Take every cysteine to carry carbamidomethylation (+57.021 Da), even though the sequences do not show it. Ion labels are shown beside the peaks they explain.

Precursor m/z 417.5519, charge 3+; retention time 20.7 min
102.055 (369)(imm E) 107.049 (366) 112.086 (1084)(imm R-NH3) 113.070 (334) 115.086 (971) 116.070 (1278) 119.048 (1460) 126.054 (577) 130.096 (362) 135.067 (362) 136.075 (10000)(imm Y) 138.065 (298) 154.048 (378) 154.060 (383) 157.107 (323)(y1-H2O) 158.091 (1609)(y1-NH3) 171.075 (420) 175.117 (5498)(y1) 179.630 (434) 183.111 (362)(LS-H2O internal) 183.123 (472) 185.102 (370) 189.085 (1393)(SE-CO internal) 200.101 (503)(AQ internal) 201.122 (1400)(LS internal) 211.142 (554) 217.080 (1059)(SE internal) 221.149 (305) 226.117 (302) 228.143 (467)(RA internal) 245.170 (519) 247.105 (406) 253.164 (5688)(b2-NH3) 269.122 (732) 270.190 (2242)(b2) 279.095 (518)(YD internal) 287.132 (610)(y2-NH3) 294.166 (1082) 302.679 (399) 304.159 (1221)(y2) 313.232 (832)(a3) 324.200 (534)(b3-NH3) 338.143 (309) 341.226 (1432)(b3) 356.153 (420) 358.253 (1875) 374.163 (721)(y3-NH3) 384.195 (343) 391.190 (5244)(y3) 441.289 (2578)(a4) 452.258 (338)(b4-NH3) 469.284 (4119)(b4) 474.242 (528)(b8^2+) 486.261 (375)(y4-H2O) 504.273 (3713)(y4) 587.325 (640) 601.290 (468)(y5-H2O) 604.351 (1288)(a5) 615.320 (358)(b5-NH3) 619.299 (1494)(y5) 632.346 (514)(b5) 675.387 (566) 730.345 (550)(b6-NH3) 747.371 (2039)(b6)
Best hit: LRAQYDLSER [99%]
Mass error: -6.1 ppm | Share of listed intensity explained: 78% | Bond coverage: 8 of 9 | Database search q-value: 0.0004 | From protein: Small ribosomal subunit protein uS4 (rpsD, Q9KXP5) | Location: 57-66 | Species: Streptomyces coelicolor | Order taken from the database: L1-R2

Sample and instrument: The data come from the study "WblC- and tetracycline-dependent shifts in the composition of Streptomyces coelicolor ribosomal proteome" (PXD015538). Origin (species): Streptomyces coelicolor A3(2). The study tests whether the antibiotic-responsive transcription factor WblC (WhiB7) changes the protein composition of ribosomes during tetracycline stress in Streptomyces coelicolor. 70S ribosome fractions from untreated wild type, tetracycline-treated wild type and tetracycline-treated ΔwblC cells were compared by label-free quantitative proteomics. Sample conditions: strain: A3(2); material: 70S ribosome fraction; genotype: wblC deletion mutant; treatment: tetracycline; dose: 0.25 µg/ml; time: 2 h. The enzyme used for digestion was trypsin. MS/MS on Q Exactive, fragmentation by HCD.